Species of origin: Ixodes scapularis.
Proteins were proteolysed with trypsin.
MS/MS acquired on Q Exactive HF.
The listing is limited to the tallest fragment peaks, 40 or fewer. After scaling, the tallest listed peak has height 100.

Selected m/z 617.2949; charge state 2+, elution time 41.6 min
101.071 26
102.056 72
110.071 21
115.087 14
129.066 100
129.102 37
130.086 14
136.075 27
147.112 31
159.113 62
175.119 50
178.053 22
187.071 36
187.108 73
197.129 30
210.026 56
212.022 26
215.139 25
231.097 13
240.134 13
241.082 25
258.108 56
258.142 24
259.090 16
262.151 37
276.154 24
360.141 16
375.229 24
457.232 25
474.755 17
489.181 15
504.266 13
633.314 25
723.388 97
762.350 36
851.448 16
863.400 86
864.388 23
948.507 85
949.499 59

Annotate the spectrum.
mz,ion
147.112,y1
276.154,y2
504.266,y4
633.314,y5
762.350,y6
863.400,y7
129.066,b2
258.108,b3
129.102,y1-H2O
130.086,y1-NH3
258.142,y2-H2O
101.071,a2
360.141,internal TEE
489.181,internal TEEE
102.056,imm. E

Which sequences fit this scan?
AGELTEEEVEK (prob. 0.99)

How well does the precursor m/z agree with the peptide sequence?
Referenced to the computed m/z of 617.2959, the error is -1.6 ppm.

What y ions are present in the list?
y1, y2, y4, y5, y6 and y7.